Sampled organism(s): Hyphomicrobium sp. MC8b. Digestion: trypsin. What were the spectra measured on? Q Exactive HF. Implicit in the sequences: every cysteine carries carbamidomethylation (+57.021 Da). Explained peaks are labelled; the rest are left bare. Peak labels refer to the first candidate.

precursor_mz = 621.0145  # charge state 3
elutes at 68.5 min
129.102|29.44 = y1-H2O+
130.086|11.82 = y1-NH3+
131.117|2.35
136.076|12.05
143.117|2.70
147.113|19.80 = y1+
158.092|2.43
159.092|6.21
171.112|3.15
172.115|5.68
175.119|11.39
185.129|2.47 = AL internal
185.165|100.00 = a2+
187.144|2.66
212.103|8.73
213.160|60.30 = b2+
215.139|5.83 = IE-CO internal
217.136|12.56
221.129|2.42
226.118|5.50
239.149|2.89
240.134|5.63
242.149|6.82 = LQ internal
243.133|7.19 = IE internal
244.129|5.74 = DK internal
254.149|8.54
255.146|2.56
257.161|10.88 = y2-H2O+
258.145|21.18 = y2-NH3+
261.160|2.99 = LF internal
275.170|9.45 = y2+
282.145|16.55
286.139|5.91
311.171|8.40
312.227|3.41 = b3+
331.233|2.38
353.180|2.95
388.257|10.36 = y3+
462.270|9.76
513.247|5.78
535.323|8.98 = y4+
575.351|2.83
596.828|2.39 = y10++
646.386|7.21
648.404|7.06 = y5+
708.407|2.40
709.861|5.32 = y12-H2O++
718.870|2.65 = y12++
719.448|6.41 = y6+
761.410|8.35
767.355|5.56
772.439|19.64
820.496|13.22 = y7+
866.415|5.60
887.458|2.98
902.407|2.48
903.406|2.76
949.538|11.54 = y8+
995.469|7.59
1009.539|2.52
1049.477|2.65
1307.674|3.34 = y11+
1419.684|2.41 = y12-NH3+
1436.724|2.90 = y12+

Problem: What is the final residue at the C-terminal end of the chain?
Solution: K, lysine.

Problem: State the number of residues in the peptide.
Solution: The peptide has 16 residues.

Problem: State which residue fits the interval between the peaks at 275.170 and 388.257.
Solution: That is a gap of 113.087, so it matches leucine or isoleucine (L/I) (residue mass 113.084).

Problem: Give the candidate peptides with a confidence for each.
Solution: VLVIEDDKETALFLQK [confident, 99%]

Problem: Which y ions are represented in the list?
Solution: y1, y2, y3, y4, y5, y6, y7, y8, y10, y11 and y12.

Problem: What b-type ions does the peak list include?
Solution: b2 and b3.

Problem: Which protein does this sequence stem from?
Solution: Two component transcriptional regulator, winged helix family (SAMN04488557_4198, A0A1I7NWZ6, Hyphomicrobium facile), residues 39 to 54.